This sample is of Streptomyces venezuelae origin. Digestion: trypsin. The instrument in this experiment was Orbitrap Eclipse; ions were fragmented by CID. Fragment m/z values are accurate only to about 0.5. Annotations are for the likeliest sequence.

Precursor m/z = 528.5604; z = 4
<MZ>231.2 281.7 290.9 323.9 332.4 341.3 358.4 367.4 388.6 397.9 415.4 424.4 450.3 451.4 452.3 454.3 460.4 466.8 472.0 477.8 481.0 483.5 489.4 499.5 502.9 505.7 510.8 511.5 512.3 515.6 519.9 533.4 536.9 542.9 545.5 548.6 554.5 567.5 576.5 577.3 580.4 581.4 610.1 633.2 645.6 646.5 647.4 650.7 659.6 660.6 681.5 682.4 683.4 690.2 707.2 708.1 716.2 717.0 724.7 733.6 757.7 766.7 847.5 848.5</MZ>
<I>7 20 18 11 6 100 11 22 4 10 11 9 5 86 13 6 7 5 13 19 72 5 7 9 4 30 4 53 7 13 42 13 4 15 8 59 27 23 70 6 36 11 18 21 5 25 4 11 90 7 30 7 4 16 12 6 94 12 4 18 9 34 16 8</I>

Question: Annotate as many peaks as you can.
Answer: 341.3 -> y3++ | 716.2 -> b10++ | 659.6 -> b9++ | 451.4 -> y1+ | 481.0 -> b6++ | 576.5 -> y7++ | 580.4 -> y2+ | 766.7 -> b11++ | 681.5 -> y3+ | 646.5 -> b3+ | 567.5 -> y7-H2O++ | 633.2 -> y8++ | 290.9 -> y2++ | 733.6 -> y10++ | 610.1 -> b8++ | 690.2 -> y9++ | 847.5 -> b5+ or y12++ | 472.0 -> b6-H2O++ | 452.3 -> y1+ M+1 | 533.4 -> b2+ | 581.4 -> y2+ M+1 | 397.9 -> y4++ | 757.7 -> b11-H2O++ | 545.5 -> b7++ | 682.4 -> y3+ M+1 | 647.4 -> b3+ M+1 | 502.9 -> y6-H2O++

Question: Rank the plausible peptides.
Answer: [TMTpro]-LDLSNIEEVITEK[TMTpro], strong, 90%

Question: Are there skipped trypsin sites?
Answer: Zero.

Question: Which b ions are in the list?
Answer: b2, b3, b6, b7, b8, b9, b10 and b11.

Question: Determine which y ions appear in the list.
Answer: y1, y2, y3, y4, y7, y8, y9 and y10.

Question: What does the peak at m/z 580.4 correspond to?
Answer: The identity of the m/z 580.4 peak is y2+: the last 2 residues (EK), charge 1+.